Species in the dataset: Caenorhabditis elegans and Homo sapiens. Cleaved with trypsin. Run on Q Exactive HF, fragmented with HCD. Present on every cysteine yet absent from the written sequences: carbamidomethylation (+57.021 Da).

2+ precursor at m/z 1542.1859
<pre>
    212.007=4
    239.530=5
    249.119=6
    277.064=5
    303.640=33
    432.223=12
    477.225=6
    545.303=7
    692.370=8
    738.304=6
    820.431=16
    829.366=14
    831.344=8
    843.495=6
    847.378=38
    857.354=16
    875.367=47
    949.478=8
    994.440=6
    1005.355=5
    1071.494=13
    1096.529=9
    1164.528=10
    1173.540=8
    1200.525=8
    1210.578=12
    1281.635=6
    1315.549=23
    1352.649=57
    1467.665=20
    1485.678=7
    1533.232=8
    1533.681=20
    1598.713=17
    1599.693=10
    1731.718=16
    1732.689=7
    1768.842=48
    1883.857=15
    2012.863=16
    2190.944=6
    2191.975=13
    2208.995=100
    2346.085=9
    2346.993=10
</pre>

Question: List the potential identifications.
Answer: FTLDCTHPVEDGIMDAANFEQFLQER (90%)

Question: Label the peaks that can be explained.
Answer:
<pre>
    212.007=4 none
    239.530=5 none
    249.119=6 b2+
    277.064=5 none
    303.640=33 none
    432.223=12 y3+
    477.225=6 b4+
    545.303=7 y4+
    692.370=8 y5+
    738.304=6 b6+
    820.431=16 y6+
    829.366=14 none
    831.344=8 none
    843.495=6 none
    847.378=38 a7+
    857.354=16 b7-H2O+
    875.367=47 b7+
    949.478=8 y7+
    994.440=6 b18++
    1005.355=5 none
    1071.494=13 b9+
    1096.529=9 y8+
    1164.528=10 y20-H2O++
    1173.540=8 y20++
    1200.525=8 b10+
    1210.578=12 y9+
    1281.635=6 y10+
    1315.549=23 b11+
    1352.649=57 y11+
    1467.665=20 y12+
    1485.678=7 b13+
    1533.232=8 none
    1533.681=20 parent-NH3++
    1598.713=17 y13+
    1599.693=10 none
    1731.718=16 b15+
    1732.689=7 none
    1768.842=48 y15+
    1883.857=15 y16+
    2012.863=16 y17+
    2190.944=6 none
    2191.975=13 y19-NH3+
    2208.995=100 y19+
    2346.085=9 y20+
    2346.993=10 none
</pre>

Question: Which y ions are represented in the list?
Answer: y3, y4, y5, y6, y7, y8, y9, y10, y11, y12, y13, y15, y16, y17, y19 and y20.

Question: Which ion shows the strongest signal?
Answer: At m/z 2208.995: y19+, corresponding to the last 19 residues (PVEDGIMDAANFEQFLQER), charge 1+.

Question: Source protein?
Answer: Large ribosomal subunit protein eL22 (RPL22, P35268, Homo sapiens), residues 21 to 46.

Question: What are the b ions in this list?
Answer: b2, b4, b6, b7, b9, b10, b11, b13, b15 and b18.